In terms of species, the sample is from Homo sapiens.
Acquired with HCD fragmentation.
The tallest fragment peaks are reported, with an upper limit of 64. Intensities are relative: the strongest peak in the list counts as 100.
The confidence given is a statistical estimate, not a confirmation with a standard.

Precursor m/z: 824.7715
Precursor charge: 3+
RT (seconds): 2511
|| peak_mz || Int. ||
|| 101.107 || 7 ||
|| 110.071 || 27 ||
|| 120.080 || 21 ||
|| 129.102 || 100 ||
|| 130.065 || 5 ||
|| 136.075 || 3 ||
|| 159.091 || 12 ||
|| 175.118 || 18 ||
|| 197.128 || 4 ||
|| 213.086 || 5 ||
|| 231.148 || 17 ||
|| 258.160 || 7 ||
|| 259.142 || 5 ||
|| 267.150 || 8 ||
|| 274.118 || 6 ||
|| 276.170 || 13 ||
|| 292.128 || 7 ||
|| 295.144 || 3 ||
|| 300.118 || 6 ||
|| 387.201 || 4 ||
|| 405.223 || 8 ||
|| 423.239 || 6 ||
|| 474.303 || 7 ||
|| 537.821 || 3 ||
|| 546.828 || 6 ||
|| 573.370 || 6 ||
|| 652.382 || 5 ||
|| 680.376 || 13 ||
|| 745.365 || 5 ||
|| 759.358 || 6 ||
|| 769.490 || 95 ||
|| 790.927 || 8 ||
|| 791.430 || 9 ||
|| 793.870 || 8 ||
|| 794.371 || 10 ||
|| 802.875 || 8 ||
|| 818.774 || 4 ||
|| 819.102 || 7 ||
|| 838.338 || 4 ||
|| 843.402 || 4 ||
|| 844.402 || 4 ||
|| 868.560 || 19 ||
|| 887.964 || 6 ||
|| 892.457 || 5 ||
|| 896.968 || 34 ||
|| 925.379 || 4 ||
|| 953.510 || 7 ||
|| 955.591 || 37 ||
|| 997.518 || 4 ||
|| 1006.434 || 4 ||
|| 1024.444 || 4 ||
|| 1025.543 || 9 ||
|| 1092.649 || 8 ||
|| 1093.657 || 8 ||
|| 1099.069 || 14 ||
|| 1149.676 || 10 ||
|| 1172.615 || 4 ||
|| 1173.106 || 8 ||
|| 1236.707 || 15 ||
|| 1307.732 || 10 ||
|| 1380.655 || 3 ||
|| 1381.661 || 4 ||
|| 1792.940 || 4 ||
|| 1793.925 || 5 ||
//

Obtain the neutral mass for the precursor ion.
From (m/z − 1.00728) × 3 we get 2471.293 Da.

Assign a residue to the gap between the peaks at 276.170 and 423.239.
Observed difference: 147.069. Matching residue: phenylalanine (F). Residue mass: 147.068.

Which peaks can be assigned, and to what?
y1 175.118
y4 474.303
y5 573.370
y7 769.490
y8 868.560
y9 955.591
y10 1092.649
y10++ 546.828
y11 1149.676
y12 1236.707
y13 1307.732
y15++ 790.927
y17 1792.940
y17++ 896.968
y18++ 953.510
y20++ 1025.543
y21++ 1099.069
y22++ 1172.615
b2 276.170
b3 423.239
b6 680.376
b8 892.457
b13 1380.655
b14++ 759.358
b15++ 802.875
y10-H2O++ 537.821
y17-H2O++ 887.964
b2-H2O 258.160
b2-NH3 259.142
b3-H2O 405.223
b15-H2O++ 793.870
b16-H2O++ 843.402
a1 101.107
a6 652.382
precursor-H2O+++ 818.774
precursor-NH3+++ 819.102
int VP 197.128
int PD 213.086
int FF-CO 267.150
int SW 274.118
int FGS 292.128
int FF 295.144
int PDS 300.118
imm(H) 110.071
imm(F) 120.080
imm(W) 159.091
y15++ isotope 791.430
b15-H2O++ isotope 794.371
y10 isotope 1093.657
y22++ isotope 1173.106
b13 isotope 1381.661

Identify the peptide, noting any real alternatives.
KFFGSLPDSWASGHSVPVVTVVR 99%

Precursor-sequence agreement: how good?
We calculate m/z 824.7727, so the error is -1.4 ppm.

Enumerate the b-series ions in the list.
b2, b3, b6, b8, b13, b14 and b15.

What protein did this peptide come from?
Protein HTATIP2 (HTATIP2, Q9BUP3), residues 186 to 208.